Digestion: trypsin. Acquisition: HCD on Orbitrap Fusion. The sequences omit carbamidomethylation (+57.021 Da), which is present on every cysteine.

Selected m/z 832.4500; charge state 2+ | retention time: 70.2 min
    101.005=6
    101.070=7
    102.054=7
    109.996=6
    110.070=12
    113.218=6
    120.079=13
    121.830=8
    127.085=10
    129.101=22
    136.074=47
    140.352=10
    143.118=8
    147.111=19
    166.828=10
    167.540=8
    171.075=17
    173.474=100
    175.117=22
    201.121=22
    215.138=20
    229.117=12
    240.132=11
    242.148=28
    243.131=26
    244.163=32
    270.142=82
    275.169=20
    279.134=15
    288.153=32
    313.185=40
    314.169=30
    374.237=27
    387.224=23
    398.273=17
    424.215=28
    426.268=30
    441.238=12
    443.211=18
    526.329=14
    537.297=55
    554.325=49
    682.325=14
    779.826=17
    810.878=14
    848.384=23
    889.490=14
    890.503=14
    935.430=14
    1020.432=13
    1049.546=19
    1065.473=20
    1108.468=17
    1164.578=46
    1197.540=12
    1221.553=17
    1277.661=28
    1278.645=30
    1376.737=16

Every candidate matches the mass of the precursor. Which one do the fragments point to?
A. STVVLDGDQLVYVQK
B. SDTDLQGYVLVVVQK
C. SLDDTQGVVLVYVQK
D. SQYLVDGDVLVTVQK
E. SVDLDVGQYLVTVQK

A fits best. Count the b and y ions that match: 10 for A, 3 for B, 5 for C, 4 for D and 3 for E.

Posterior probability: 0.99
Annotation: imm(Q) = 101.070, y1-H2O = 129.101, imm(Y) = 136.074, y1 = 147.111, b2-H2O = 171.075, b3-H2O = 270.142, y2 = 275.169, b3 = 288.153, y3 = 374.237, b4 = 387.224, y4 = 537.297, y9 = 1049.546, y10 = 1164.578, y11 = 1277.661, y12 = 1376.737